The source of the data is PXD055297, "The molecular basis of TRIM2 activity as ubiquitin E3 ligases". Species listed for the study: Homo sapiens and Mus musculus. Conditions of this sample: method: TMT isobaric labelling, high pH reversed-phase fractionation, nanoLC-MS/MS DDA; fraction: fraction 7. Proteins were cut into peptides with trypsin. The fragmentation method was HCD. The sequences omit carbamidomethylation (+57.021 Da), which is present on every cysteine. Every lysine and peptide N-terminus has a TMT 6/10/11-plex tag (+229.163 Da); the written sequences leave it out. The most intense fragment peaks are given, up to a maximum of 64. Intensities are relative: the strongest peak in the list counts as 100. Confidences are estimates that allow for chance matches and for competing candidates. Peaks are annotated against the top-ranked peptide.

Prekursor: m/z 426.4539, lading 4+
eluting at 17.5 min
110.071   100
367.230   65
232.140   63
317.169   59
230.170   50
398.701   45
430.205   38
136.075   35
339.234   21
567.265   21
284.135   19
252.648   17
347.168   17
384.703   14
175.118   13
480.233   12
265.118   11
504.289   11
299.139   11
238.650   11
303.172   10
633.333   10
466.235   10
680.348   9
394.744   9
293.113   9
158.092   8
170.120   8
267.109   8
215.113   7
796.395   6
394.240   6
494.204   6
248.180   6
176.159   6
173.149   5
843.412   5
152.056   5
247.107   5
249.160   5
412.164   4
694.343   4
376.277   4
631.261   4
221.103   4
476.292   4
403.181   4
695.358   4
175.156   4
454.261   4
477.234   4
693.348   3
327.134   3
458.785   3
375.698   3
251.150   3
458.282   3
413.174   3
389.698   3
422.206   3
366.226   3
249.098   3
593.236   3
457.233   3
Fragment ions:
* 110.071 = Imm-H
* 136.075 = Imm-Y
* 158.092 = y1-NH3
* 175.118 = y1
* 215.113 = y2-NH3
* 230.170 = tag ion
* 232.140 = y2
* 249.098 = int(HE-H2O)
* 251.150 = int(LH)
* 252.648 = b2++
* 265.118 = int(EY-CO)
* 267.109 = int(HE)
* 293.113 = int(EY)
* 299.139 = int(YY-CO)
* 317.169 = b3++
* 327.134 = int(YY)
* 339.234 = a1
* 347.168 = y3
* 367.230 = b1
* 389.698 = b4-H2O++
* 398.701 = b4++
* 430.205 = y4-CH4SO
* 476.292 = a2
* 480.233 = b5++
* 494.204 = y4
* 504.289 = b2
* 567.265 = y5-CH4SO
* 593.236 = int(HEYY)
* 631.261 = y5
* 633.333 = b3
* 680.348 = y6-CH4SO
* 796.395 = b4
* 843.412 = y7-CH4SO
Suggested sequence: HHEYYLHM(ox)DGR
Confidence in the match: near certain, 99%
Elemental formula: C72[13C]4H108N21[15N]O21S
Theoretical neutral mass: 1701.7885 Da
Mass error: -1.2 ppm
Bonds covered: 10 of 10
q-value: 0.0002
Precursor neutral mass: 1701.786 Da
Stretches of unproven order: none